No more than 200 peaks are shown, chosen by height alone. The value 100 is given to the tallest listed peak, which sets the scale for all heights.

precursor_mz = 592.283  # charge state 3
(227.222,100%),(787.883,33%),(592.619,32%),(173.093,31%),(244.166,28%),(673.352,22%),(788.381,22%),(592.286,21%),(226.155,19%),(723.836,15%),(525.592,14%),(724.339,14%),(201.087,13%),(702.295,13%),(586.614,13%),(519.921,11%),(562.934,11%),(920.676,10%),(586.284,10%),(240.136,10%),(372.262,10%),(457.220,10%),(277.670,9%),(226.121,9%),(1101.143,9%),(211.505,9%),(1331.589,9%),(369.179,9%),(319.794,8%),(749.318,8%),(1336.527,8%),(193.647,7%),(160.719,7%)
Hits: {"AEKEEKEEEGEDKPK": 0.90}
Bond coverage: 5 of 14; Protein: Heat shock protein HSP 90-beta (hsp90ab1, O57521); Protein positions: 234-248; Measured neutral mass: 1773.827 Da
Marked peaks: {"244.166": "y2", "372.262": "y3", "673.352": "y6", "723.836": "y12(2+)", "787.883": "y13(2+)", "525.592": "y13(3+)", "201.087": "b2", "702.295": "b12(2+)", "226.155": "y2-H2O", "457.220": "y8-H2O(2+)", "173.093": "a2", "586.284": "parent-H2O(3+)", "586.614": "parent-NH3(3+)", "592.286": "parent(3+)", "592.619": "parent(3+) isotope", "724.339": "y12(2+) isotope", "788.381": "y13(2+) isotope"}

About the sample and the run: The sample under study is from Danio rerio. The proteins had been digested by trypsin. The method of fragmentation was HCD.